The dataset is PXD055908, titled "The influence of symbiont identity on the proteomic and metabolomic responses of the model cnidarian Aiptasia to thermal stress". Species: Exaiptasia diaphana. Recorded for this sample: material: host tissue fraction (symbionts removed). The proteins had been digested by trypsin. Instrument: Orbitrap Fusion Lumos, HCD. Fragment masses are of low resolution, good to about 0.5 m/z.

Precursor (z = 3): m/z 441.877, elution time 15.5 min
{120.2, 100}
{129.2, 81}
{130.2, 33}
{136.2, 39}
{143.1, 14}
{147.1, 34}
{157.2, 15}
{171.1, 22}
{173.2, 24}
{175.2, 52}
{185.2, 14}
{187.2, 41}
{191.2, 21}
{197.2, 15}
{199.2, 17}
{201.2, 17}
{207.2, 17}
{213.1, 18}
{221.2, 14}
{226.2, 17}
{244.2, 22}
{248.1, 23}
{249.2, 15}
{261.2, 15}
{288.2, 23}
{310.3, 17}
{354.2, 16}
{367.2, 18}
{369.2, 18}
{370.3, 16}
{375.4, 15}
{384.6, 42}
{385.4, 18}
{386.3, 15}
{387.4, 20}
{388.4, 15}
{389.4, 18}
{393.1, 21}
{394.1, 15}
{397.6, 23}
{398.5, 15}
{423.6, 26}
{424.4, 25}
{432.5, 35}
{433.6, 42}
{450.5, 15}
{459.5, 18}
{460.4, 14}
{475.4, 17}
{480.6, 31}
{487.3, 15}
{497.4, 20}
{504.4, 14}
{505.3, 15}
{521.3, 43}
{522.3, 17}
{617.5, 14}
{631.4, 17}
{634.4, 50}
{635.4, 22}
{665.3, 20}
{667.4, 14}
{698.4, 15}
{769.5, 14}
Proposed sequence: ESFNNDLDKNK (high, 99%)
PTMs: none; Explained intensity: 21%; Bond coverage: 6 of 10; Protein: Reticulocalbin-3 (A0A913XEB8); Location: 235-245; Neutral mass: 1322.609 Da; Residues whose order the peaks leave open: E1-F3, N4-D6
Peak identities: 147.1 y1+ | 261.2 y2+ | 389.4 y3+ | 504.4 y4+ | 617.5 y5+ | 480.6 y8++ | 354.2 b6++ | 129.2 y1-H2O+ | 120.2 F immonium